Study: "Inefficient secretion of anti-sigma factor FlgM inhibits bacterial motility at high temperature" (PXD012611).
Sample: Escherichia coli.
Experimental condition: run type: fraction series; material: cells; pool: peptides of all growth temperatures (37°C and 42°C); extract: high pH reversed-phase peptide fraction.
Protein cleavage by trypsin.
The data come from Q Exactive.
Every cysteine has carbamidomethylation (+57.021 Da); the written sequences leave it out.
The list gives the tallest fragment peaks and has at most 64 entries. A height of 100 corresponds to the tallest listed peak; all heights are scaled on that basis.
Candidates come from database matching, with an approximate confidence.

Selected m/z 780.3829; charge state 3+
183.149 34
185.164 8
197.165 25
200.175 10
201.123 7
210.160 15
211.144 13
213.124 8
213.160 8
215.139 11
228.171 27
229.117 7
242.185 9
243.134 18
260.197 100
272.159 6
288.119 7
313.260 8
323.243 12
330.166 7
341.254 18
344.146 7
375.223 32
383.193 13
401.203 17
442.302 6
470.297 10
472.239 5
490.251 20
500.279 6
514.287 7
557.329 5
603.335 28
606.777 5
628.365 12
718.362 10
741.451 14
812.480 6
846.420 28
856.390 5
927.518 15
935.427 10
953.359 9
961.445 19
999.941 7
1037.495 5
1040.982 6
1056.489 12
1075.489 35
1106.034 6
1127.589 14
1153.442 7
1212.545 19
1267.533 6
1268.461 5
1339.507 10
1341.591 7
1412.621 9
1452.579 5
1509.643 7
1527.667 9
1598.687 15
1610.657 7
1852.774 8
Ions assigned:
260.197	y2 +LK
375.223	y3 +D
490.251	y4 +D
603.335	y5 +I
718.362	y6 +D
846.420	y8 +GA
961.445	y9 +D
1075.489	y10 +N
1212.545	y11 +H
606.777	y11²⁺
1341.591	y12 +E
1412.621	y13 +A
1527.667	y14 +N[Deamidated]
1598.687	y15 +A
856.390	y16²⁺ +I
935.427	y18²⁺ +SA
999.941	y19²⁺ +E
1056.489	y20²⁺ +L
228.171	b2 +KV
341.254	b3 +L
470.297	b4 +E
557.329	b5 +S
628.365	b6 +A
741.451	b7 +I
812.480	b8 +A
927.518	b9 +N[Deamidated]
1127.589	b11 +AE
242.185	y2-H2O
472.239	y4-H2O
1509.643	y14-H2O
210.160	b2-H2O
211.144	b2-NH3
323.243	b3-H2O
200.175	a2
313.260	a3
442.302	a4
185.164	VL-CO internal
201.123	DI-CO internal
213.160	VL internal
215.139	LE-CO internal
229.117	DI internal
243.134	LE internal
272.159	SAI internal
288.119	ESA internal
330.166	LES internal
344.146	DID internal
401.203	LESA internal
Sequence: KVLESAIAN[Deamidated]AEHNDGADIDDLK (0.99)
PTMs: deamidation on N9
Elemental formula: C98H159N27O39
Share of listed intensity explained: 80%
Bond coverage: 18 of 21
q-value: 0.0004
From protein: Large ribosomal subunit protein uL22 (rplV, P61177)
Protein's organism: Escherichia coli